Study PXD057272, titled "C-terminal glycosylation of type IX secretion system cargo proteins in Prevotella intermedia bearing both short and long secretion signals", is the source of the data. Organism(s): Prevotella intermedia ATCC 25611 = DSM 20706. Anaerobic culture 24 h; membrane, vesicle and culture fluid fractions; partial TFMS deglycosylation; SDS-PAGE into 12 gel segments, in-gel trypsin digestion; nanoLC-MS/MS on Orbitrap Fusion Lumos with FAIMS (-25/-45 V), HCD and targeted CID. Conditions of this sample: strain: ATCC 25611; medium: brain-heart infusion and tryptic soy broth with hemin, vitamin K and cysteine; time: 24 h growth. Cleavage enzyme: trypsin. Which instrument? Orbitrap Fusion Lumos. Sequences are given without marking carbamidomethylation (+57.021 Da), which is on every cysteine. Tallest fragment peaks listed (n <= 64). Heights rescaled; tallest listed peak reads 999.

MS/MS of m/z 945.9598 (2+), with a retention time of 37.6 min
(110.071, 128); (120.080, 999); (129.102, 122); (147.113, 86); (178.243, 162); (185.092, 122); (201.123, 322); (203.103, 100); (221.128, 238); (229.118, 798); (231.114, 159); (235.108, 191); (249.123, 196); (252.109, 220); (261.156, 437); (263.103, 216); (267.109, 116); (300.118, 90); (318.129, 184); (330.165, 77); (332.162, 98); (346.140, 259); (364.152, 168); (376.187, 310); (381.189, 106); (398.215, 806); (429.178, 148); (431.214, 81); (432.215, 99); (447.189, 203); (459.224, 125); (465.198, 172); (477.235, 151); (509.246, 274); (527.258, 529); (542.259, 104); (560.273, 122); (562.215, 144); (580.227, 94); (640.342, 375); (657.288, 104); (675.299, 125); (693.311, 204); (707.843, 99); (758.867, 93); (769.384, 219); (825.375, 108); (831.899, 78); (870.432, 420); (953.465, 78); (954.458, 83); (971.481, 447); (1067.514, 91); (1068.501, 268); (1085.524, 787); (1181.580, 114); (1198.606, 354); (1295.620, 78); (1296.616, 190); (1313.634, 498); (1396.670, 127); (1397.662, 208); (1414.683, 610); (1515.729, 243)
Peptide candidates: {"IDFTTDLNTTEIEHNK": "99%"}
Calculated monoisotopic mass: 1889.9007 Da | Precursor error: +2.3 ppm | Share of listed intensity explained: 91% | Backbone bonds with an ion: 14 of 15 | Precursor neutral mass: 1889.905 Da | Order not shown by the fragments: I1-D2
Marked peaks: y1 147.113, y2 261.156, y3 398.215, y4 527.258, y5 640.342, y6 769.384, y7 870.432, y8 971.481, y9 1085.524, y10 1198.606, y11 1313.634, y12 1414.683, y12 2+ 707.843, y13 1515.729, y14 2+ 831.899, b2 229.118, b3 376.187, b4 477.235, b6 693.311, y1-H2O 129.102, y3-NH3 381.189, y4-H2O 509.246, y8-H2O 953.465, y8-NH3 954.458, y9-H2O 1067.514, y9-NH3 1068.501, y10-NH3 1181.580, y11-H2O 1295.620, y11-NH3 1296.616, y12-H2O 1396.670, y12-NH3 1397.662, b4-H2O 459.224, b5-H2O 560.273, b6-H2O 675.299, a2 201.123, internal-TT-H2O 185.092, internal-TT 203.103, internal-FT-CO 221.128, internal-FT-H2O 231.114, internal-DF-CO 235.108, internal-FT 249.123, internal-HN 252.109, internal-DF 263.103, internal-EH 267.109, internal-TTD-H2O 300.118, internal-TTD 318.129, internal-TDL 330.165, internal-DFT-H2O 346.140, internal-DFT 364.152, internal-TTDL 431.214, internal-DFTT 465.198, imm. H 110.071, imm. F 120.080